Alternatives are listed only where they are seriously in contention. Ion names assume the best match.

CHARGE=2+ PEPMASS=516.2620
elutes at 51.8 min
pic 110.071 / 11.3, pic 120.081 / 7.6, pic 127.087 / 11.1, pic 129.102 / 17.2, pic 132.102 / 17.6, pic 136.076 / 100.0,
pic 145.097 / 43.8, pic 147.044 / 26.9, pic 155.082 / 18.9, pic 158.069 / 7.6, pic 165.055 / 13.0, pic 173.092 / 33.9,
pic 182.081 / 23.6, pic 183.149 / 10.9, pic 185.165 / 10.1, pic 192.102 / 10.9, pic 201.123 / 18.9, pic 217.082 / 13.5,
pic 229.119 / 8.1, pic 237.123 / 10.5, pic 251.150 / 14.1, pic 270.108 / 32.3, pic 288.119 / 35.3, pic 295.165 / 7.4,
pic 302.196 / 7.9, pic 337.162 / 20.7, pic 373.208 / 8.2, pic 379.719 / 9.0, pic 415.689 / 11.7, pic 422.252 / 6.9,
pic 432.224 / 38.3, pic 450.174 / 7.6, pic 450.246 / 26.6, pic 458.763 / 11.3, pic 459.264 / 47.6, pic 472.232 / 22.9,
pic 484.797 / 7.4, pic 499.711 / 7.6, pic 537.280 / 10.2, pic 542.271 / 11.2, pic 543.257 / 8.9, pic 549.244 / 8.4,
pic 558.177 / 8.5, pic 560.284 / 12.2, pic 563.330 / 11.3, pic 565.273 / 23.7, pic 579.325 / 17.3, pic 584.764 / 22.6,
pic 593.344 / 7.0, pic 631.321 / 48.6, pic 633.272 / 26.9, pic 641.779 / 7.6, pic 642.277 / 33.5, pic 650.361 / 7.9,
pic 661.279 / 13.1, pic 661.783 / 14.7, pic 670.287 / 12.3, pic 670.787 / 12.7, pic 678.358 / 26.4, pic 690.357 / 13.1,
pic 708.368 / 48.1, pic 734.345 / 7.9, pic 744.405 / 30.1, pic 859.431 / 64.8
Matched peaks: {"y1 +Y": 182.081, "y2 +L": 295.165, "y3 +H": 432.224, "y4 +Q": 560.284, "y5 +A": 631.321, "y6 +L": 744.405, "y7 +D": 859.431, "b2 +AT": 173.092, "b3 +D": 288.119, "y4-H2O": 542.271, "y4-NH3": 543.257, "b2-H2O": 155.082, "b3-H2O": 270.108, "a2": 145.097, "int. DL-CO": 201.123, "int. TD": 217.082, "int. DL": 229.119, "int. HL": 251.150, "int. AQH": 337.162, "int. LAQH": 450.246, "imm(H)": 110.071, "imm(Y)": 136.076}
Putative peptide: ATDLAQHLY [99%]
Molecular formula: C46H70N12O15; Explained intensity: 50%; Bonds covered: 7 of 8; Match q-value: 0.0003; Order not fixed by the main ion series: A1-T2

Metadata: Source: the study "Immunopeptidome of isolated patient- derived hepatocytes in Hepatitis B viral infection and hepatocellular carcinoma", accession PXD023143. The sample originates from Homo sapiens. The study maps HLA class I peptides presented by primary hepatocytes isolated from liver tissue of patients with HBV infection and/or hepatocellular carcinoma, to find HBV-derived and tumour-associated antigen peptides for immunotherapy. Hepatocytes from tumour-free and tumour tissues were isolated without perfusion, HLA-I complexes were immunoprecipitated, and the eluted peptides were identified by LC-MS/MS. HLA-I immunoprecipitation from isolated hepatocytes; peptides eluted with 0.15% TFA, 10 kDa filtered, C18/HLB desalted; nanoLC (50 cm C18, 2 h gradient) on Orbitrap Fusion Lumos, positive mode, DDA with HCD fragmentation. Experimental condition: extract: HLA-I bound peptides (immunoprecipitation). Peptides analyzed as is, no protease digest. Instrument: Orbitrap Fusion Lumos, HCD.